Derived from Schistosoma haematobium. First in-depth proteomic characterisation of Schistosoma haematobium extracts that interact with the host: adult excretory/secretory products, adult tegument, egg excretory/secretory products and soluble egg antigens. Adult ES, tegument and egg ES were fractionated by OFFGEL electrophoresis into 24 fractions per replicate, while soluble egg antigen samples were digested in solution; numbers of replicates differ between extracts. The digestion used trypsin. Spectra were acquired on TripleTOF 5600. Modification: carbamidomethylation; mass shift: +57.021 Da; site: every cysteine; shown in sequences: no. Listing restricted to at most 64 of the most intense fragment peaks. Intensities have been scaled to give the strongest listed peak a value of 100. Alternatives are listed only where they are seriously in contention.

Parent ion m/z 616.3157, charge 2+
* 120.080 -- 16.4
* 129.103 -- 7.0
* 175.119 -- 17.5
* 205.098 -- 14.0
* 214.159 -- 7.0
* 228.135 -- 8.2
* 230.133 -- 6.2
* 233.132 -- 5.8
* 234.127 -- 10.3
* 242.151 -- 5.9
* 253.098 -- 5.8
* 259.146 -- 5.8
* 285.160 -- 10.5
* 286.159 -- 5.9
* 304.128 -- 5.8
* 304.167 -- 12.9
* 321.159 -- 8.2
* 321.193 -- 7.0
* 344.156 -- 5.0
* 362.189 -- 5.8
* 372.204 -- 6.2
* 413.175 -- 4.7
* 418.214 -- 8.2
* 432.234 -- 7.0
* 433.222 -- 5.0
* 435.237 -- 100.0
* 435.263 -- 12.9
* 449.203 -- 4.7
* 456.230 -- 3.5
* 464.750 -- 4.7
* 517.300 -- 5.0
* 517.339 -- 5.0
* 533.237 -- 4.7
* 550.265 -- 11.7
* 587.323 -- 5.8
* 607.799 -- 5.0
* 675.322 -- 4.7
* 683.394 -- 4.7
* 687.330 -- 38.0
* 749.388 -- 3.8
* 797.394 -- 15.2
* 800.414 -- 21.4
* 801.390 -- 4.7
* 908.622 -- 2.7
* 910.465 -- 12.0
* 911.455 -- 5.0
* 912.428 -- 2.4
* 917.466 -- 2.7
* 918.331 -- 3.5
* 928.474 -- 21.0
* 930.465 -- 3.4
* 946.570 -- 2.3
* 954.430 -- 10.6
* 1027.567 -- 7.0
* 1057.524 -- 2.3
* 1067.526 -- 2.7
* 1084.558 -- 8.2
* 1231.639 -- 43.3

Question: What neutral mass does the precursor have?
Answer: That works out to 1230.617 Da: (m/z − 1.00728) × 2.

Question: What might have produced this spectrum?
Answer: FGVQIHDPYR 99%

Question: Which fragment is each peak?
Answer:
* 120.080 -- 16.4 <imm F>
* 129.103 -- 7.0 <?>
* 175.119 -- 17.5 <y1>
* 205.098 -- 14.0 <b2>
* 214.159 -- 7.0 <?>
* 228.135 -- 8.2 <VQ internal>
* 230.133 -- 6.2 <?>
* 233.132 -- 5.8 <?>
* 234.127 -- 10.3 <?>
* 242.151 -- 5.9 <QI internal>
* 253.098 -- 5.8 <?>
* 259.146 -- 5.8 <?>
* 285.160 -- 10.5 <?>
* 286.159 -- 5.9 <b3-H2O>
* 304.128 -- 5.8 <?>
* 304.167 -- 12.9 <b3>
* 321.159 -- 8.2 <y2-NH3>
* 321.193 -- 7.0 <?>
* 344.156 -- 5.0 <?>
* 362.189 -- 5.8 <?>
* 372.204 -- 6.2 <?>
* 413.175 -- 4.7 <?>
* 418.214 -- 8.2 <y3-NH3>
* 432.234 -- 7.0 <?>
* 433.222 -- 5.0 <?>
* 435.237 -- 100.0 <y3>
* 435.263 -- 12.9 <?>
* 449.203 -- 4.7 <?>
* 456.230 -- 3.5 <y7-NH3 2+>
* 464.750 -- 4.7 <?>
* 517.300 -- 5.0 <?>
* 517.339 -- 5.0 <?>
* 533.237 -- 4.7 <y4-NH3>
* 550.265 -- 11.7 <y4>
* 587.323 -- 5.8 <?>
* 607.799 -- 5.0 <prec-NH3 2+>
* 675.322 -- 4.7 <?>
* 683.394 -- 4.7 <?>
* 687.330 -- 38.0 <y5>
* 749.388 -- 3.8 <?>
* 797.394 -- 15.2 <b7>
* 800.414 -- 21.4 <y6>
* 801.390 -- 4.7 <?>
* 908.622 -- 2.7 <?>
* 910.465 -- 12.0 <y7-H2O>
* 911.455 -- 5.0 <y7-NH3>
* 912.428 -- 2.4 <?>
* 917.466 -- 2.7 <?>
* 918.331 -- 3.5 <?>
* 928.474 -- 21.0 <y7>
* 930.465 -- 3.4 <?>
* 946.570 -- 2.3 <?>
* 954.430 -- 10.6 <?>
* 1027.567 -- 7.0 <?>
* 1057.524 -- 2.3 <b9>
* 1067.526 -- 2.7 <y9-NH3>
* 1084.558 -- 8.2 <y9>
* 1231.639 -- 43.3 <?>

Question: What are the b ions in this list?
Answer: b2, b3, b7 and b9.

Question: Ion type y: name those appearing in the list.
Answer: y1, y3, y4, y5, y6, y7 and y9.